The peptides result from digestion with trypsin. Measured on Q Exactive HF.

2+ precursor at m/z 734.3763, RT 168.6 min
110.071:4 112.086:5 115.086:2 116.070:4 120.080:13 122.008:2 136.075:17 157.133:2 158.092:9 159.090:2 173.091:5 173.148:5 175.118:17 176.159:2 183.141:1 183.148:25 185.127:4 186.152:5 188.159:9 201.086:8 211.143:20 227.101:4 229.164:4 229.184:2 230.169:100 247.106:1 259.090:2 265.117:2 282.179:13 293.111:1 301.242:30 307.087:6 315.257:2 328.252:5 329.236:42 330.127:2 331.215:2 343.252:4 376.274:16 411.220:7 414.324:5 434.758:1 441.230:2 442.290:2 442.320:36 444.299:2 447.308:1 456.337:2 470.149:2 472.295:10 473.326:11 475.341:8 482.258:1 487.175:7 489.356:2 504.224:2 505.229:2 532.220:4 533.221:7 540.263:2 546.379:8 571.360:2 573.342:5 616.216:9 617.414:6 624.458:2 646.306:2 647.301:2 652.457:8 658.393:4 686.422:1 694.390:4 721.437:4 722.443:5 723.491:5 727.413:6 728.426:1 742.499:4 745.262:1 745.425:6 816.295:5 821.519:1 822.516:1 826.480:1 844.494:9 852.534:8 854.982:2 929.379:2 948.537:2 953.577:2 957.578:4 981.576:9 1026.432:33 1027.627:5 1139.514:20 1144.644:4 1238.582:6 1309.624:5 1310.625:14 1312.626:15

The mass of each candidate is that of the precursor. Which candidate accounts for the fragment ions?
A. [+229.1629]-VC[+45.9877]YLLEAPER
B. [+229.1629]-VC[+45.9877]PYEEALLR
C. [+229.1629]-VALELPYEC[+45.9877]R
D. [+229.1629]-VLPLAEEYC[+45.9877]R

Best fit: D
Matched ions (b and y): 3 for A, 3 for B, 6 for C and 15 for D.

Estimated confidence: 99%
Ion assignments: 230.169 intact tag, 329.236 b1+, 442.320 b2+, 1026.432 y8+, 301.242 a1+, 1139.514 y9+, 136.075 immonium Y, 175.118 y1+, 282.179 int PLA, 981.576 b7+, 158.092 y1-NH3+, 616.216 y4+, 852.534 b6+, 652.457 b4+, 487.175 y3+, 411.220 int PLAE, 307.087 y2-NH3+, 723.491 b5+, 414.324 a2+, 112.086 immonium R-NH3, 816.295 y6+, 1144.644 b8+, 624.458 a4+, 929.379 y7+, 330.127 int AEE, 953.577 a7+, 540.263 int PLAEE, 470.149 y3-NH3+, 745.262 y5+